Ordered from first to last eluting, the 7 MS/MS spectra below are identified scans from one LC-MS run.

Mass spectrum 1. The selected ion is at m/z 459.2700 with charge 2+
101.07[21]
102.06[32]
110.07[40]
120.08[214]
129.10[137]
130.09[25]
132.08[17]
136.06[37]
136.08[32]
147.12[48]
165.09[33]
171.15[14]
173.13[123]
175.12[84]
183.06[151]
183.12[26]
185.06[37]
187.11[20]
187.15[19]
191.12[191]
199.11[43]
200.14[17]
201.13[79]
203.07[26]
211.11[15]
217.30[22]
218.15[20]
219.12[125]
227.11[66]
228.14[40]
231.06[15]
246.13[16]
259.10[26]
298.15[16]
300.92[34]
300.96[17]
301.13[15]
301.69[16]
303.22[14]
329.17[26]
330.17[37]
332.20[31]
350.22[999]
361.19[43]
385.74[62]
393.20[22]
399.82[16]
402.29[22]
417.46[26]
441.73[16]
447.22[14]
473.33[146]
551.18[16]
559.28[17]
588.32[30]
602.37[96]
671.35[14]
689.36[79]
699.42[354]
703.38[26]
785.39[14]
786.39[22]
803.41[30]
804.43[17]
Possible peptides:
  FAPEAVKR (prob. 99%)
Explained peaks:
101.07[21] [unassigned]
102.06[32] [imm. E]
110.07[40] [unassigned]
120.08[214] [imm. F]
129.10[137] [unassigned]
130.09[25] [unassigned]
132.08[17] [unassigned]
136.06[37] [unassigned]
136.08[32] [unassigned]
147.12[48] [unassigned]
165.09[33] [unassigned]
171.15[14] [unassigned]
173.13[123] [unassigned]
175.12[84] [y1]
183.06[151] [unassigned]
183.12[26] [unassigned]
185.06[37] [unassigned]
187.11[20] [unassigned]
187.15[19] [unassigned]
191.12[191] [a2]
199.11[43] [PE-CO internal]
200.14[17] [unassigned]
201.13[79] [unassigned]
203.07[26] [unassigned]
211.11[15] [unassigned]
217.30[22] [unassigned]
218.15[20] [unassigned]
219.12[125] [b2]
227.11[66] [PE internal]
228.14[40] [unassigned]
231.06[15] [unassigned]
246.13[16] [unassigned]
259.10[26] [unassigned]
298.15[16] [APE internal]
300.92[34] [unassigned]
300.96[17] [unassigned]
301.13[15] [unassigned]
301.69[16] [y5++]
303.22[14] [y2]
329.17[26] [unassigned]
330.17[37] [unassigned]
332.20[31] [unassigned]
350.22[999] [y6++]
361.19[43] [unassigned]
385.74[62] [y7++]
393.20[22] [unassigned]
399.82[16] [unassigned]
402.29[22] [y3]
417.46[26] [unassigned]
441.73[16] [unassigned]
447.22[14] [unassigned]
473.33[146] [y4]
551.18[16] [unassigned]
559.28[17] [unassigned]
588.32[30] [unassigned]
602.37[96] [y5]
671.35[14] [unassigned]
689.36[79] [unassigned]
699.42[354] [y6]
703.38[26] [unassigned]
785.39[14] [unassigned]
786.39[22] [unassigned]
803.41[30] [unassigned]
804.43[17] [unassigned]

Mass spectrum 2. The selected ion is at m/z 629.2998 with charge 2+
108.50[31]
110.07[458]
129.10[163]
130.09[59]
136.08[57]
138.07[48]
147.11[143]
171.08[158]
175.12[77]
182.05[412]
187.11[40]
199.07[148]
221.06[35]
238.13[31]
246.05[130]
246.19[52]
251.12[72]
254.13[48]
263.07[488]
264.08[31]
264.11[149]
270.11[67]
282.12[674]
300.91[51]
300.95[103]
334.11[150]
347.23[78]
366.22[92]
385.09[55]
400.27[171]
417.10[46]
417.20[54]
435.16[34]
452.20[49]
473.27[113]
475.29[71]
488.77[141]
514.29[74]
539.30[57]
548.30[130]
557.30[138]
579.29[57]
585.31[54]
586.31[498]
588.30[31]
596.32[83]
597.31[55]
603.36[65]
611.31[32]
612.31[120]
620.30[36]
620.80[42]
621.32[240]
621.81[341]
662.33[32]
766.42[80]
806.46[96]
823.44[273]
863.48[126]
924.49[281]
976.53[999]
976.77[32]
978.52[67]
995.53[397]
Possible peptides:
  DM(ox)ATGYQQTVK (prob. 99%)
Explained peaks:
108.50[31] [unassigned]
110.07[458] [unassigned]
129.10[163] [y1-H2O]
130.09[59] [y1-NH3]
136.08[57] [imm. Y]
138.07[48] [unassigned]
147.11[143] [y1]
171.08[158] [unassigned]
175.12[77] [unassigned]
182.05[412] [unassigned]
187.11[40] [unassigned]
199.07[148] [b2-CH4SO]
221.06[35] [unassigned]
238.13[31] [unassigned]
246.05[130] [unassigned]
246.19[52] [y2]
251.12[72] [unassigned]
254.13[48] [unassigned]
263.07[488] [b2]
264.08[31] [unassigned]
264.11[149] [unassigned]
270.11[67] [b3-CH4SO]
282.12[674] [unassigned]
300.91[51] [unassigned]
300.95[103] [unassigned]
334.11[150] [b3]
347.23[78] [y3]
366.22[92] [unassigned]
385.09[55] [unassigned]
400.27[171] [unassigned]
417.10[46] [unassigned]
417.20[54] [unassigned]
435.16[34] [b4]
452.20[49] [unassigned]
473.27[113] [unassigned]
475.29[71] [y4]
488.77[141] [unassigned]
514.29[74] [unassigned]
539.30[57] [unassigned]
548.30[130] [unassigned]
557.30[138] [unassigned]
579.29[57] [unassigned]
585.31[54] [unassigned]
586.31[498] [unassigned]
588.30[31] [unassigned]
596.32[83] [unassigned]
597.31[55] [unassigned]
603.36[65] [y5]
611.31[32] [unassigned]
612.31[120] [unassigned]
620.30[36] [unassigned]
620.80[42] [unassigned]
621.32[240] [unassigned]
621.81[341] [unassigned]
662.33[32] [unassigned]
766.42[80] [y6]
806.46[96] [unassigned]
823.44[273] [y7]
863.48[126] [unassigned]
924.49[281] [y8]
976.53[999] [unassigned]
976.77[32] [unassigned]
978.52[67] [unassigned]
995.53[397] [y9]

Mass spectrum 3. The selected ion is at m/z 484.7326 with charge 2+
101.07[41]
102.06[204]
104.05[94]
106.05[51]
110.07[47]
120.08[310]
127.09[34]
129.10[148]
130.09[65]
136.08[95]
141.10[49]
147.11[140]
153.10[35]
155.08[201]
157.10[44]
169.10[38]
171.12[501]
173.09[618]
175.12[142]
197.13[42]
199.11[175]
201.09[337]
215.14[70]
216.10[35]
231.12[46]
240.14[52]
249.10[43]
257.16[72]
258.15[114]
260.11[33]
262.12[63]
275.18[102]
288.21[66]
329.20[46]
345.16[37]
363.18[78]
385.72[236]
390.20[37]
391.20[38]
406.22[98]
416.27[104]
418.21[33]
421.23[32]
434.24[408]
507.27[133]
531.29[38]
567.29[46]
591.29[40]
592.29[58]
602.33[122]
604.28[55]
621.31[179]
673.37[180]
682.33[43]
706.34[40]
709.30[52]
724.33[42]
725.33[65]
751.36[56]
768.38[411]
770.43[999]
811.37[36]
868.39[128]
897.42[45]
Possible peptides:
  AEFNTMQK (prob. 90%)
Explained peaks:
101.07[41] [imm. Q]
102.06[204] [imm. E]
104.05[94] [imm. M]
106.05[51] [unassigned]
110.07[47] [unassigned]
120.08[310] [imm. F]
127.09[34] [unassigned]
129.10[148] [y1-H2O]
130.09[65] [y1-NH3]
136.08[95] [unassigned]
141.10[49] [unassigned]
147.11[140] [y1]
153.10[35] [unassigned]
155.08[201] [unassigned]
157.10[44] [unassigned]
169.10[38] [unassigned]
171.12[501] [unassigned]
173.09[618] [a2]
175.12[142] [unassigned]
197.13[42] [unassigned]
199.11[175] [unassigned]
201.09[337] [b2]
215.14[70] [unassigned]
216.10[35] [unassigned]
231.12[46] [unassigned]
240.14[52] [unassigned]
249.10[43] [unassigned]
257.16[72] [y2-H2O]
258.15[114] [y2-NH3]
260.11[33] [unassigned]
262.12[63] [unassigned]
275.18[102] [y2]
288.21[66] [unassigned]
329.20[46] [unassigned]
345.16[37] [unassigned]
363.18[78] [unassigned]
385.72[236] [unassigned]
390.20[37] [unassigned]
391.20[38] [unassigned]
406.22[98] [y3]
416.27[104] [unassigned]
418.21[33] [unassigned]
421.23[32] [unassigned]
434.24[408] [unassigned]
507.27[133] [y4]
531.29[38] [unassigned]
567.29[46] [unassigned]
591.29[40] [unassigned]
592.29[58] [unassigned]
602.33[122] [unassigned]
604.28[55] [y5-NH3]
621.31[179] [y5]
673.37[180] [unassigned]
682.33[43] [unassigned]
706.34[40] [unassigned]
709.30[52] [unassigned]
724.33[42] [unassigned]
725.33[65] [unassigned]
751.36[56] [y6-NH3]
768.38[411] [y6]
770.43[999] [unassigned]
811.37[36] [unassigned]
868.39[128] [unassigned]
897.42[45] [y7]
Probable co-eluting peptide: TPPAADQLR (2+), giving 175.12 [y1]; 199.11 [b2]; 288.21 [y2]; 416.27 [y3]; 531.29 [y4]; 602.33 [y5]; 673.37 [y6]; 770.43 [y7]

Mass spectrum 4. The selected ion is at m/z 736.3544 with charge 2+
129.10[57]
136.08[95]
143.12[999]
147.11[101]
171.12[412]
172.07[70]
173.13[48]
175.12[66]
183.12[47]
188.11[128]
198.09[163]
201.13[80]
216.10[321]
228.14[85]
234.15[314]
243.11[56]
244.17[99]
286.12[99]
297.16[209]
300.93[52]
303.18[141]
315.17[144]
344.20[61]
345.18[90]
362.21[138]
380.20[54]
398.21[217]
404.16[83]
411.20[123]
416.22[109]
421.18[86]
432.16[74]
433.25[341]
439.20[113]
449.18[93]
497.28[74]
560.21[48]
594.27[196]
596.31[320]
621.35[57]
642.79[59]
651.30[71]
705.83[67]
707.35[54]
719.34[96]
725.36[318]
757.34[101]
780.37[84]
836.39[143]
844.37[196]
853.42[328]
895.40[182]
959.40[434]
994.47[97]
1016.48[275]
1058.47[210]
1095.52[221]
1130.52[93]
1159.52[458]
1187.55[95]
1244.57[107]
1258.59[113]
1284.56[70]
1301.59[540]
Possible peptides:
  AVGGGNYQEYAQSK (prob. 99%)
Explained peaks:
129.10[57] [y1-H2O]
136.08[95] [imm. Y]
143.12[999] [a2]
147.11[101] [y1]
171.12[412] [b2]
172.07[70] [GN internal]
173.13[48] [unassigned]
175.12[66] [unassigned]
183.12[47] [unassigned]
188.11[128] [unassigned]
198.09[163] [unassigned]
201.13[80] [unassigned]
216.10[321] [unassigned]
228.14[85] [b3]
234.15[314] [y2]
243.11[56] [unassigned]
244.17[99] [unassigned]
286.12[99] [GGGN internal]
297.16[209] [unassigned]
300.93[52] [unassigned]
303.18[141] [unassigned]
315.17[144] [unassigned]
344.20[61] [y3-H2O]
345.18[90] [y3-NH3]
362.21[138] [y3]
380.20[54] [unassigned]
398.21[217] [unassigned]
404.16[83] [unassigned]
411.20[123] [unassigned]
416.22[109] [y4-NH3]
421.18[86] [unassigned]
432.16[74] [unassigned]
433.25[341] [y4]
439.20[113] [b6-NH3]
449.18[93] [unassigned]
497.28[74] [unassigned]
560.21[48] [unassigned]
594.27[196] [y10++]
596.31[320] [y5]
621.35[57] [unassigned]
642.79[59] [y12-NH3++]
651.30[71] [y12++]
705.83[67] [unassigned]
707.35[54] [y6-H2O]
719.34[96] [unassigned]
725.36[318] [y6]
757.34[101] [unassigned]
780.37[84] [unassigned]
836.39[143] [y7-NH3]
844.37[196] [unassigned]
853.42[328] [y7]
895.40[182] [unassigned]
959.40[434] [unassigned]
994.47[97] [unassigned]
1016.48[275] [y8]
1058.47[210] [unassigned]
1095.52[221] [unassigned]
1130.52[93] [y9]
1159.52[458] [unassigned]
1187.55[95] [y10]
1244.57[107] [y11]
1258.59[113] [unassigned]
1284.56[70] [y12-NH3]
1301.59[540] [y12]
Probable co-eluting peptide: NTVTVDSYGSGM(ox)AR (2+), giving 175.12 [y1]; 216.10 [b2]; 315.17 [b3]; 757.34 [y7]; 844.37 [y8]; 959.40 [y9]; 1058.47 [y10]; 1159.52 [y11]; 1258.59 [y12]

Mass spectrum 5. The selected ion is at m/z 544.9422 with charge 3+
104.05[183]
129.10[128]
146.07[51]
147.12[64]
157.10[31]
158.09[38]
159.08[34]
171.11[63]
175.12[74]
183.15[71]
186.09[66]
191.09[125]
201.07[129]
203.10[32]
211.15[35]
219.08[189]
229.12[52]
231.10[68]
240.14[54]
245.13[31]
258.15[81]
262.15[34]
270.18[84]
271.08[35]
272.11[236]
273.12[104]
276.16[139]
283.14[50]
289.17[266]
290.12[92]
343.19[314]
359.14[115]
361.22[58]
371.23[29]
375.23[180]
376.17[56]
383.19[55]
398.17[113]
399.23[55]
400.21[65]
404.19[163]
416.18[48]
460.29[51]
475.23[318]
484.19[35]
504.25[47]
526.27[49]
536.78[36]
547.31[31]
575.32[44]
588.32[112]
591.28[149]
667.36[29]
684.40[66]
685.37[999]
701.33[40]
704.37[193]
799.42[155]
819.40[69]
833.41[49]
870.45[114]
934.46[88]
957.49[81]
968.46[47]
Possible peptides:
  KNNESQLDEDVVSR (prob. 90%)
Explained peaks:
104.05[183] [unassigned]
129.10[128] [unassigned]
146.07[51] [unassigned]
147.12[64] [unassigned]
157.10[31] [unassigned]
158.09[38] [y1-NH3]
159.08[34] [unassigned]
171.11[63] [unassigned]
175.12[74] [y1]
183.15[71] [unassigned]
186.09[66] [unassigned]
191.09[125] [unassigned]
201.07[129] [unassigned]
203.10[32] [unassigned]
211.15[35] [unassigned]
219.08[189] [unassigned]
229.12[52] [unassigned]
231.10[68] [unassigned]
240.14[54] [unassigned]
245.13[31] [y2-NH3]
258.15[81] [unassigned]
262.15[34] [y2]
270.18[84] [unassigned]
271.08[35] [unassigned]
272.11[236] [unassigned]
273.12[104] [unassigned]
276.16[139] [unassigned]
283.14[50] [unassigned]
289.17[266] [unassigned]
290.12[92] [unassigned]
343.19[314] [unassigned]
359.14[115] [unassigned]
361.22[58] [y3]
371.23[29] [unassigned]
375.23[180] [unassigned]
376.17[56] [unassigned]
383.19[55] [unassigned]
398.17[113] [unassigned]
399.23[55] [unassigned]
400.21[65] [unassigned]
404.19[163] [unassigned]
416.18[48] [unassigned]
460.29[51] [y4]
475.23[318] [unassigned]
484.19[35] [unassigned]
504.25[47] [unassigned]
526.27[49] [unassigned]
536.78[36] [unassigned]
547.31[31] [unassigned]
575.32[44] [y5]
588.32[112] [unassigned]
591.28[149] [unassigned]
667.36[29] [unassigned]
684.40[66] [unassigned]
685.37[999] [unassigned]
701.33[40] [b6]
704.37[193] [y6]
799.42[155] [unassigned]
819.40[69] [y7]
833.41[49] [unassigned]
870.45[114] [unassigned]
934.46[88] [unassigned]
957.49[81] [unassigned]
968.46[47] [unassigned]
Probable co-eluting peptide: GVTELSAEER (2+), giving 157.10 [b2]; 258.15 [b3]; 504.25 [y4]; 591.28 [y5]; 833.41 [y7]; 934.46 [y8]

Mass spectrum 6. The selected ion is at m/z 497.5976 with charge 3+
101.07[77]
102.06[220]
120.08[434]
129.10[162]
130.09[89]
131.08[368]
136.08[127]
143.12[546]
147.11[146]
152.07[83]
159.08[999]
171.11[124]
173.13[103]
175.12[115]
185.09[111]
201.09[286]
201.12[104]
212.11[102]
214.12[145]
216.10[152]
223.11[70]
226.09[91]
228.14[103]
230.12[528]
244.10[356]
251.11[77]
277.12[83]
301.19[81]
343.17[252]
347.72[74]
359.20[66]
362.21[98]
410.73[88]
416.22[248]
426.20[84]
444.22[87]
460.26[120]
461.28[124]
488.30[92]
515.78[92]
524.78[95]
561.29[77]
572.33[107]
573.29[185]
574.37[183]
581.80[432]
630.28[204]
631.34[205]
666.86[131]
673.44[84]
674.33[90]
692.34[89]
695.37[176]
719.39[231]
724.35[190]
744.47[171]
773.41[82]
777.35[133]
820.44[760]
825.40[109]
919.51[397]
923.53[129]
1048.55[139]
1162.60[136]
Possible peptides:
  TGAVNEVTFRPGDK (prob. 99%)
Explained peaks:
101.07[77] [unassigned]
102.06[220] [imm. E]
120.08[434] [imm. F]
129.10[162] [y1-H2O]
130.09[89] [y1-NH3]
131.08[368] [a2]
136.08[127] [unassigned]
143.12[546] [AV-CO internal]
147.11[146] [y1]
152.07[83] [unassigned]
159.08[999] [b2]
171.11[124] [AV internal]
173.13[103] [VT-CO internal]
175.12[115] [unassigned]
185.09[111] [unassigned]
201.09[286] [unassigned]
201.12[104] [VT internal]
212.11[102] [b3-H2O]
214.12[145] [VN internal]
216.10[152] [NE-CO internal]
223.11[70] [unassigned]
226.09[91] [NE-H2O internal]
228.14[103] [GAV internal]
230.12[528] [b3]
244.10[356] [NE internal]
251.11[77] [unassigned]
277.12[83] [unassigned]
301.19[81] [unassigned]
343.17[252] [VNE internal]
347.72[74] [unassigned]
359.20[66] [unassigned]
362.21[98] [unassigned]
410.73[88] [y7++]
416.22[248] [y4]
426.20[84] [b5-NH3]
444.22[87] [NEVT internal]
460.26[120] [y8++]
461.28[124] [unassigned]
488.30[92] [unassigned]
515.78[92] [y9-H2O++]
524.78[95] [y9++]
561.29[77] [unassigned]
572.33[107] [unassigned]
573.29[185] [y10-NH3++]
574.37[183] [unassigned]
581.80[432] [y10++]
630.28[204] [unassigned]
631.34[205] [y11++]
666.86[131] [y12++]
673.44[84] [unassigned]
674.33[90] [unassigned]
692.34[89] [unassigned]
695.37[176] [y13++]
719.39[231] [y6]
724.35[190] [unassigned]
744.47[171] [unassigned]
773.41[82] [unassigned]
777.35[133] [unassigned]
820.44[760] [y7]
825.40[109] [unassigned]
919.51[397] [y8]
923.53[129] [unassigned]
1048.55[139] [y9]
1162.60[136] [y10]

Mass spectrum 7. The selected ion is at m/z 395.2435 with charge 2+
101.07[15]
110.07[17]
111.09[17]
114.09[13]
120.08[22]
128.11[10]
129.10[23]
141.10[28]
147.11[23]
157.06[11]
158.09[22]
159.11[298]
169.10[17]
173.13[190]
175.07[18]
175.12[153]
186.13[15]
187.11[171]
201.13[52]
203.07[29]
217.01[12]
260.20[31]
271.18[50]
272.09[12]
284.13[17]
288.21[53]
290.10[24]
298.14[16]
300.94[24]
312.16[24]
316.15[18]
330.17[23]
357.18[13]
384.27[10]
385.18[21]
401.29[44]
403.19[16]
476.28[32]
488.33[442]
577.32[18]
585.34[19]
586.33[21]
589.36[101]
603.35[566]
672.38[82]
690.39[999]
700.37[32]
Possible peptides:
  TVISEIK (prob. 90%)
Explained peaks:
101.07[15] [unassigned]
110.07[17] [unassigned]
111.09[17] [unassigned]
114.09[13] [unassigned]
120.08[22] [unassigned]
128.11[10] [unassigned]
129.10[23] [y1-H2O]
141.10[28] [unassigned]
147.11[23] [y1]
157.06[11] [unassigned]
158.09[22] [unassigned]
159.11[298] [unassigned]
169.10[17] [unassigned]
173.13[190] [a2]
175.07[18] [unassigned]
175.12[153] [unassigned]
186.13[15] [unassigned]
187.11[171] [unassigned]
201.13[52] [b2]
203.07[29] [unassigned]
217.01[12] [unassigned]
260.20[31] [y2]
271.18[50] [unassigned]
272.09[12] [unassigned]
284.13[17] [unassigned]
288.21[53] [unassigned]
290.10[24] [unassigned]
298.14[16] [unassigned]
300.94[24] [unassigned]
312.16[24] [unassigned]
316.15[18] [unassigned]
330.17[23] [unassigned]
357.18[13] [unassigned]
384.27[10] [unassigned]
385.18[21] [unassigned]
401.29[44] [unassigned]
403.19[16] [unassigned]
476.28[32] [y4]
488.33[442] [unassigned]
577.32[18] [unassigned]
585.34[19] [unassigned]
586.33[21] [unassigned]
589.36[101] [y5]
603.35[566] [unassigned]
672.38[82] [unassigned]
690.39[999] [unassigned]
700.37[32] [unassigned]

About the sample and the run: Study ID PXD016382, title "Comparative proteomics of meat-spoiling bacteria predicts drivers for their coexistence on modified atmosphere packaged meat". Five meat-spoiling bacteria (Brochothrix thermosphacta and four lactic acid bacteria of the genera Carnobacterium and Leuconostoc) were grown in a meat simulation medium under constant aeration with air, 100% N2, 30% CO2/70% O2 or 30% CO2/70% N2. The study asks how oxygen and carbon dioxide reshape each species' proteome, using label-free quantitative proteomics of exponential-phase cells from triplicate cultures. The sample: material: bacterial cells; medium: meat simulation medium; time: exponential growth phase. Protease used: trypsin. Instrument: Q Exactive HF-X, HCD.